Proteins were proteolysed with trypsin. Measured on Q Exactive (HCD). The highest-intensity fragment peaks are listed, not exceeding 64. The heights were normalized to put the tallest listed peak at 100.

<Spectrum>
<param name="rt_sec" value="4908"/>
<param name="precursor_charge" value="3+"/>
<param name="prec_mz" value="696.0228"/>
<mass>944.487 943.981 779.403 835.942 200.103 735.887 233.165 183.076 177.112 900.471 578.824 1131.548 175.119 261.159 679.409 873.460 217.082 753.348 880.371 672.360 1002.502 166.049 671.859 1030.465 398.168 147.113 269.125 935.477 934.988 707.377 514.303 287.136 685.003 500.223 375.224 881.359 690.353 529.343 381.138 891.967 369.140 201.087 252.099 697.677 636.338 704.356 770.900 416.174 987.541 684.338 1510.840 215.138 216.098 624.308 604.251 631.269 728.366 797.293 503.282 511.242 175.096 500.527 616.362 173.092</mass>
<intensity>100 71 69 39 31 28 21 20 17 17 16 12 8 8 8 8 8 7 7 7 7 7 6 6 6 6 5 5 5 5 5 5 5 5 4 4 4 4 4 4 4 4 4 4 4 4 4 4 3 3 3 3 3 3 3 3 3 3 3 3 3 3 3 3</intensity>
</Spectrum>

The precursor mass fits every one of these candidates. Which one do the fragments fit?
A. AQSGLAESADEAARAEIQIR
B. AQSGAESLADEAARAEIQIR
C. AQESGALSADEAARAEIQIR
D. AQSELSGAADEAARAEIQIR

The answer is D.

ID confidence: 99%
Identified fragments: y1 = 175.119; y4 = 529.343; y9++ = 514.303; y10++ = 578.824; y11++ = 636.338; y12++ = 671.859; y13++ = 707.377; y14++ = 735.887; y15++ = 779.403; y16++ = 835.942; y17++ = 900.471; y18++ = 943.981; b2 = 200.103; b3 = 287.136; b4 = 416.174; y18-H2O++ = 934.988; y18-NH3++ = 935.477; b2-NH3 = 183.076; b3-H2O = 269.125; b4-H2O = 398.168; p-NH3+++ = 690.353; internal EA-CO = 173.092; internal EA = 201.087; internal QS = 216.098; internal SE = 217.082; y12++ isotope = 672.360; y18++ isotope = 944.487